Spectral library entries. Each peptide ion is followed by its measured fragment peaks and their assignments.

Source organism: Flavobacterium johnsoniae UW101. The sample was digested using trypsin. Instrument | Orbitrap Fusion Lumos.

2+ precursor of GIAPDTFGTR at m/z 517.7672
110.071,10%
120.081,8% [Imm-F]
129.102,52%
133.043,5%
136.075,10%
141.102,5% [AP-CO internal]
143.118,55% [a2]
147.113,11%
169.097,6% [AP internal]
171.113,62% [b2]
185.092,9% [PD-CO internal]
197.128,10%
199.071,6%
213.087,13% [PD internal]
232.075,12%
242.150,9% [b3]
244.129,8%
244.166,7%
294.181,7%
301.097,15%
329.129,9%
333.189,11% [y3]
339.202,5% [b4]
357.214,6%
365.220,7%
388.191,19% [y7-H2O 2+]
397.196,74% [y7 2+]
400.166,17%
432.715,6% [y8 2+]
461.256,11%
480.254,11% [y4]
500.233,6%
526.128,6%
528.247,5%
581.304,51% [y5]
678.321,7% [y6-H2O]
696.331,37% [y6]
791.515,7%
793.388,100% [y7]
864.420,27% [y8]
Match confidence: 0.99